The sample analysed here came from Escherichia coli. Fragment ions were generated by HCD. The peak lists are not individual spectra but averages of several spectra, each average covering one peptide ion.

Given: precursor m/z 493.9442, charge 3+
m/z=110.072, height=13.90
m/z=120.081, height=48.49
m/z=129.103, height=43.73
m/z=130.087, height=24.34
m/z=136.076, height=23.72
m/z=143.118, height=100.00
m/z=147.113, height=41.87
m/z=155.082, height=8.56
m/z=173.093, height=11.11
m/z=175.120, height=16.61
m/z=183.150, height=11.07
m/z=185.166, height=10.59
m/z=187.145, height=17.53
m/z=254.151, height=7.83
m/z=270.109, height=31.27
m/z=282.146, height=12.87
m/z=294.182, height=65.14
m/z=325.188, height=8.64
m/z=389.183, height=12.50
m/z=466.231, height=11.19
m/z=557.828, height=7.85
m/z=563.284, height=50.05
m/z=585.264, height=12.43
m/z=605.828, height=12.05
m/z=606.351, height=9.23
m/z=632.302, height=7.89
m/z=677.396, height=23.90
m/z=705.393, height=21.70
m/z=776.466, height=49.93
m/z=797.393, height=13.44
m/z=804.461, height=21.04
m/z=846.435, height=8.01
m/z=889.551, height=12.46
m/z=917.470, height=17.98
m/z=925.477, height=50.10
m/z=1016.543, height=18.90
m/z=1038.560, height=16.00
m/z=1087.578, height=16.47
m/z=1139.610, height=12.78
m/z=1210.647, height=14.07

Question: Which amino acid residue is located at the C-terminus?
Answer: It is lysine (K).

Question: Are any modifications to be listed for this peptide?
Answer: Yes, this peptide has a sodium ion in place of a proton on D13.

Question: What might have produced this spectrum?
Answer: VAVATIGAVLPGDFK, carrying a sodium ion in place of a proton (+21.982 Da) at an undetermined site (prob. 99%)

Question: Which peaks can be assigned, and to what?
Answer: F immonium = 120.08; y1-H2O = 129.10; y1-NH3 = 130.09; a2 = 143.12; y1 = 147.11; int PG = 155.08; int AT = 173.09; y2 = 294.18; y5 = 585.26; y12++ = 605.83; y9 = 925.48; y10 = 1038.56; y11 = 1139.61; y12 = 1210.65